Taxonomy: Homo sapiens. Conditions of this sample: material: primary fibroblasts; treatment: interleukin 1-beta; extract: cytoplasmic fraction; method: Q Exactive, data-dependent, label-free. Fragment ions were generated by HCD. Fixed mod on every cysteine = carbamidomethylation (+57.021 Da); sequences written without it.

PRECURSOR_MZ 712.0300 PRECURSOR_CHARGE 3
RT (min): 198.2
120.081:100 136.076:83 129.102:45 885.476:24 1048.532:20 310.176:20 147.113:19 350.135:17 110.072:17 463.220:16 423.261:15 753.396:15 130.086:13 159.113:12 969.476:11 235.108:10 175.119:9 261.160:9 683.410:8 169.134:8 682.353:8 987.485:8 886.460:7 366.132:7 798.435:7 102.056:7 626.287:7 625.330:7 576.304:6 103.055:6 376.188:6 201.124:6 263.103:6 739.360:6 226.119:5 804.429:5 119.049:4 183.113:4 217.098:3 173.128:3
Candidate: KNGPVEGAFSVYSDFLLYK, highly likely
Modifications: none
Molecular formula: C101H148N22O29
Mass error: -4.7 ppm
Share of listed intensity explained: 83%
Bonds covered: 11 of 18
Taxon: Homo sapiens
Residues whose order the peaks leave open: K1-E6, F9-S10, F15-L16
Peak annotations:
y1: 147.113
y2: 310.176
y3: 423.261
y5: 683.410
y6: 798.435
y7: 885.476
y8: 1048.532
b6: 625.330
b7: 682.353
b8: 753.396
b10: 987.485
y1-H2O: 129.102
y1-NH3: 130.086
b2-NH3: 226.119
b10-H2O: 969.476
int. FS-H2O: 217.098
int. FS: 235.108
int. FL: 261.160
int. DF: 263.103
int. SDF: 350.135
int. YSD: 366.132
int. DFL: 376.188
int. SDFL: 463.220
imm E: 102.056
imm F: 120.081
imm Y: 136.076